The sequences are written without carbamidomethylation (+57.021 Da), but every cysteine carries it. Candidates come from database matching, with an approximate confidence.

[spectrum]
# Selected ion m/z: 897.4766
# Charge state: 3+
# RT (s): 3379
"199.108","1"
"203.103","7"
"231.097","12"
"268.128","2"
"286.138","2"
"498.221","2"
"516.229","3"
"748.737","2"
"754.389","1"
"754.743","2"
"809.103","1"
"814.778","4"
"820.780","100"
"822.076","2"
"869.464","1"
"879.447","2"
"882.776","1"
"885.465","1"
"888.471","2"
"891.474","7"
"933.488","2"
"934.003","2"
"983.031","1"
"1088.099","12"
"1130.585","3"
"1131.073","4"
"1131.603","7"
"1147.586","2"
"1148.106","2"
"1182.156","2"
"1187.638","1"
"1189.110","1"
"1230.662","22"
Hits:
- TEPTSPLVELQEISTVEVTNTFKK (90%)
Modified residues: none; Monoisotopic mass: 2689.4062 Da; Share of listed intensity explained: 83%; Cleavages seen: 5 of 23; Measured neutral mass: 2689.408 Da; Residues whose order the peaks leave open: T1-E2, P3-T4, P6-L7, E9-K24
Assignments:
y16^2	933.488
y17^2	983.031
y19^2	1088.099
y20^2	1131.603
y22^2	1230.662
y22^3	820.780
b2	231.097
b5	516.229
b5-H2O	498.221
a2	203.103
p-H2O^3	891.474
int. PTS-H2O	268.128
int. PTS	286.138

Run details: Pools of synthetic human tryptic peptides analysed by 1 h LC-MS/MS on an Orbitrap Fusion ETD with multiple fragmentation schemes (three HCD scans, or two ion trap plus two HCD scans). Sample conditions: run type: standard. Note that fragmentation was by HCD. Material: synthetic peptides.